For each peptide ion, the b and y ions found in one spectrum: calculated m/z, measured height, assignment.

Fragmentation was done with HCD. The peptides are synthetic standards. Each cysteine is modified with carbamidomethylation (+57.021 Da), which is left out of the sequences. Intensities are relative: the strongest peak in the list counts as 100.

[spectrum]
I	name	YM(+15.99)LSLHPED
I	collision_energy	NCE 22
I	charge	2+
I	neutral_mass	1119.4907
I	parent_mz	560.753
311.106   55 = b(2) | 360.140   30 = y(3) | 424.190   14 = b(3) | 479.221   10 = y(8)++ | 494.234   13 = b(8)++ | 497.199   7 = y(4) | 511.222   4 = b(4) | 610.283   6 = y(5)
624.306   2 = b(5) | 697.315   32 = y(6) | 761.365   21 = b(6) | 810.399   100 = y(7) | 957.435   11 = y(8)

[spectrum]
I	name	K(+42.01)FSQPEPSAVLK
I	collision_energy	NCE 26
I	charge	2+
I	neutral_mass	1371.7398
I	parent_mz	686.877
147.113   6 = y(1) | 260.197   6 = y(2) | 318.181   42 = b(2) | 359.265   1 = y(3) | 405.213   17 = b(3) | 420.745   1 = y(8)++ | 533.272   21 = b(4) | 614.387   16 = y(6)
743.430   1 = y(7) | 759.367   2 = b(6) | 840.483   100 = y(8) | 968.541   7 = y(9) | 1014.489   1 = b(9) | 1055.573   55 = y(10) | 1113.557   3 = b(10) | 1202.642   9 = y(11)
1226.642   2 = b(11)

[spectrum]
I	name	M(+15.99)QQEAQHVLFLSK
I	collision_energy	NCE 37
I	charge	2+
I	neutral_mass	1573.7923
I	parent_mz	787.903
147.113   30 = y(1) | 234.145   100 = y(2) | 276.101   45 = b(2) | 347.229   32 = y(3) | 404.160   22 = b(3) | 435.182   28 = b(7)++ | 484.716   18 = b(8)++ | 494.297   34 = y(4)
533.202   13 = b(4) | 541.258   10 = b(9)++ | 604.240   8 = b(5) | 607.381   31 = y(5) | 706.450   16 = y(6) | 732.298   11 = b(6) | 843.509   16 = y(7) | 869.357   16 = b(7)
968.425   13 = b(8) | 971.567   7 = y(8) | 1042.604   13 = y(9) | 1171.647   13 = y(10) | 1228.578   5 = b(10) | 1299.706   9 = y(11)

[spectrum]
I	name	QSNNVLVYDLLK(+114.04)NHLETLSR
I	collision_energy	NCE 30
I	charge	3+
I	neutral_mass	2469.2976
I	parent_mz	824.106
175.119   8 = y(1) | 216.098   12 = b(2) | 262.151   7 = y(2) | 330.141   3 = b(3) | 375.235   4 = y(3) | 444.184   5 = b(4) | 476.283   10 = y(4) | 485.259   4 = y(8)++
543.252   6 = b(5) | 605.325   18 = y(5) | 606.328   16 = y(9)++ | 656.336   4 = b(6) | 662.870   16 = y(10)++ | 718.409   17 = y(6) | 719.412   30 = y(11)++ | 776.926   26 = y(12)++
855.468   15 = y(7) | 858.457   83 = y(13)++ | 907.992   69 = y(14)++ | 964.534   100 = y(15)++ | 969.511   38 = y(8) | 1014.068   17 = y(16)++ | 1071.089   8 = y(17)++ | 1128.111   11 = y(18)++
1171.627   5 = y(19)++ | 1211.649   17 = y(9) | 1324.733   9 = y(10) | 1437.817   3 = y(11) | 1552.844   3 = y(12)

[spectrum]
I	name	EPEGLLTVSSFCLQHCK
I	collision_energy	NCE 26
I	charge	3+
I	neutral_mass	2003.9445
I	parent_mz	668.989
147.113   1 = y(1) | 307.143   3 = y(2) | 444.202   4 = y(3) | 496.726   1 = y(7)++ | 540.242   3 = y(8)++ | 572.261   2 = y(4) | 583.758   16 = y(9)++ | 633.292   20 = y(10)++
683.816   55 = y(11)++ | 685.345   2 = y(5) | 740.358   100 = y(12)++ | 796.900   10 = y(13)++ | 825.411   22 = y(14)++ | 845.376   4 = y(6) | 889.932   15 = y(15)++ | 992.444   3 = y(7)
1079.476   3 = y(8) | 1166.508   9 = y(9) | 1265.577   2 = y(10) | 1366.624   1 = y(11)

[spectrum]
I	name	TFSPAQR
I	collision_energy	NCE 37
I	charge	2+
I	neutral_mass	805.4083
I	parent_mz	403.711
175.119   91 = y(1) | 236.137   31 = y(4)++ | 249.123   25 = b(2) | 303.178   19 = y(2) | 374.215   31 = y(3) | 471.267   80 = y(4) | 558.299   100 = y(5) | 705.368   7 = y(6)

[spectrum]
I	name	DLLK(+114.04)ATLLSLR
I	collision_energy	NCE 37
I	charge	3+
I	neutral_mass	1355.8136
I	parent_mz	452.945
175.119   30 = y(1) | 229.118   29 = b(2) | 244.663   1 = y(4)++ | 288.203   11 = y(2) | 342.202   3 = b(3) | 375.235   86 = y(3) | 488.319   100 = y(4) | 508.317   3 = y(8)++
601.403   39 = y(5) | 655.377   2 = b(5) | 702.451   32 = y(6) | 773.488   48 = y(7) | 1015.626   3 = y(8)

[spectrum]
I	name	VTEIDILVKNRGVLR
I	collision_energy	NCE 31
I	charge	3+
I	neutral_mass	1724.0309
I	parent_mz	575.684
175.119   15 = y(1) | 201.123   24 = b(2) | 288.203   2 = y(2) | 330.166   7 = b(3) | 357.722   1 = y(6)++ | 421.770   4 = y(7)++ | 443.250   1 = b(4) | 471.304   8 = y(8)++
527.846   13 = y(9)++ | 558.277   2 = b(5) | 563.329   1 = b(10)++ | 584.388   25 = y(10)++ | 641.901   65 = y(11)++ | 698.443   58 = y(12)++ | 719.425   2 = b(13)++ | 762.965   100 = y(13)++
784.445   2 = b(7) | 813.489   69 = y(14)++

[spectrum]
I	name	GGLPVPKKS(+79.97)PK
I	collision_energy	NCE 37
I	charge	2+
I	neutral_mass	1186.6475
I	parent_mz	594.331
115.050   1 = b(2) | 147.113   15 = y(1) | 228.134   16 = b(3) | 244.166   42 = y(2) | 325.187   17 = b(4) | 382.707   30 = y(6)++ | 411.164   9 = y(3) | 424.255   7 = b(5)
480.768   12 = y(8)++ | 539.259   8 = y(4) | 764.407   100 = y(6) | 777.498   9 = b(8) | 960.528   25 = y(8)

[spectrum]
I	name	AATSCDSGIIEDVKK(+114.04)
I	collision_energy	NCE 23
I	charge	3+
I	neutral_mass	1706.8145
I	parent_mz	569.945
143.081   21 = b(2) | 244.129   13 = b(3) | 244.663   1 = y(3)++ | 261.156   9 = y(1) | 302.177   2 = y(4)++ | 331.161   3 = b(4) | 366.698   11 = y(5)++ | 389.251   11 = y(2)
423.240   48 = y(6)++ | 479.782   2 = y(7)++ | 488.319   17 = y(3) | 491.192   2 = b(5) | 508.293   2 = y(8)++ | 551.809   3 = y(9)++ | 603.346   50 = y(4) | 606.219   3 = b(6)
609.322   4 = y(10)++ | 689.338   28 = y(11)++ | 724.340   3 = b(14)++ | 732.389   100 = y(5) | 732.854   40 = y(12)++ | 750.272   30 = b(8) | 783.377   75 = y(13)++ | 818.896   5 = y(14)++
845.473   41 = y(6) | 863.356   51 = b(9) | 976.440   7 = b(10) | 1015.578   3 = y(8) | 1102.610   2 = y(9) | 1217.637   2 = y(10) | 1220.510   2 = b(12)

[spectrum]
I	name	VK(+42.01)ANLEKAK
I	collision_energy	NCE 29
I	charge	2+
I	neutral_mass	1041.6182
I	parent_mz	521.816
147.113   16 = y(1) | 218.150   7 = y(2) | 228.134   1 = b(4)++ | 270.181   47 = b(2) | 341.218   10 = b(3) | 346.245   9 = y(3) | 448.764   2 = b(8)++ | 455.261   2 = b(4)
472.282   51 = y(8)++ | 475.287   6 = y(4) | 568.345   2 = b(5) | 588.372   5 = y(5) | 697.388   2 = b(6) | 702.414   14 = y(6) | 773.452   100 = y(7) | 896.520   4 = b(8)
943.557   11 = y(8)

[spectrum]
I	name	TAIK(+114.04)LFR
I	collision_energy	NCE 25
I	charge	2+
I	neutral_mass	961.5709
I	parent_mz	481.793
173.092   43 = b(2) | 175.119   15 = y(1) | 286.176   10 = b(3) | 322.187   29 = y(2) | 339.208   4 = y(4)++ | 395.750   100 = y(5)++ | 431.269   19 = y(6)++ | 435.271   36 = y(3)
528.314   12 = b(4) | 641.398   12 = b(5) | 677.409   80 = y(4) | 788.466   6 = b(6) | 790.493   75 = y(5) | 861.531   8 = y(6)